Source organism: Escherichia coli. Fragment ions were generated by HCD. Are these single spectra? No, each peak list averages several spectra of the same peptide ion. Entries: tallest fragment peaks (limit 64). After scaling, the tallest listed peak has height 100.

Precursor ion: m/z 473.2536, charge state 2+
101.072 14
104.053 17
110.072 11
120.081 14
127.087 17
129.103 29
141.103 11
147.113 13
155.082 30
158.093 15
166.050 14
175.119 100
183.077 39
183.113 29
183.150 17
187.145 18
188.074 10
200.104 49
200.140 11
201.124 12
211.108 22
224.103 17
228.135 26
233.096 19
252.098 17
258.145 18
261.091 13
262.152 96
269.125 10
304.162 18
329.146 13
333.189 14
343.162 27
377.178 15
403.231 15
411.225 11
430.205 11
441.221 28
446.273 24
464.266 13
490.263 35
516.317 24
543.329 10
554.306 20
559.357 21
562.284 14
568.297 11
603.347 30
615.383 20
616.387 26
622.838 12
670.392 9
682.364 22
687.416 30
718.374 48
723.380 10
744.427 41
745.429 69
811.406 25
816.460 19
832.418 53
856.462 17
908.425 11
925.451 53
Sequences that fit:
#1 INDIIDSR, 0.99
Modified residues: none | Bonds covered: 7 of 7 | Order not fixed by the main ion series: none
Annotation: 158.093 y1-NH3; 175.119 y1; 200.140 a2; 211.108 b2-NH3; 228.135 b2; 262.152 y2; 343.162 b3; 377.178 y3; 490.263 y4; 603.347 y5; 718.374 y6; 832.418 y7